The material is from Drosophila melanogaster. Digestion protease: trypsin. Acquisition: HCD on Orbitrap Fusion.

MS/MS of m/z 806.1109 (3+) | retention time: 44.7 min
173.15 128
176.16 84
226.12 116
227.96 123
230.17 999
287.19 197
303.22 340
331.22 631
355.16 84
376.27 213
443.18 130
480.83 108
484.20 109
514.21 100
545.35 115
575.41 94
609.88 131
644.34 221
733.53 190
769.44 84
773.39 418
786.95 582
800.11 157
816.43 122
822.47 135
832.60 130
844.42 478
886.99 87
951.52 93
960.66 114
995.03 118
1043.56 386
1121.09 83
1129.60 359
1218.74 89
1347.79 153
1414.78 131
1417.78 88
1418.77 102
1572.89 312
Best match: [TMT6plex]-TPSEEAPQEEEQVK[TMT6plex]K[TMT6plex], probability 99%
Mods: a TMT 6/10/11-plex tag on the N-terminus, a TMT 6/10/11-plex tag on K14 and a TMT 6/10/11-plex tag on K15
Error: +0.3 ppm
Share of listed intensity explained: 82%
Backbone bonds with an ion: 13 of 14
Neutral mass: 2415.311 Da
Order not shown by the fragments: P7-Q8
Annotation:
m/z 226.12: internal PQ
m/z 230.17: whole tag
m/z 303.22: a1
m/z 331.22: b1
m/z 355.16: internal PQE
m/z 376.27: y1
m/z 443.18: internal PSEE
m/z 480.83: y4++
m/z 484.20: internal PQEE
m/z 514.21: internal PSEEA
m/z 545.35: y5++
m/z 609.88: y6++
m/z 644.34: b4
m/z 733.53: y2
m/z 773.39: b5
m/z 786.95: y9++
m/z 800.11: prec-H2O+++
m/z 816.43: a6
m/z 822.47: y10++
m/z 832.60: y3
m/z 844.42: b6
m/z 886.99: y11++
m/z 951.52: y12++
m/z 960.66: y4
m/z 995.03: y13++
m/z 1043.56: y14++
m/z 1218.74: y6
m/z 1347.79: y7
m/z 1572.89: y9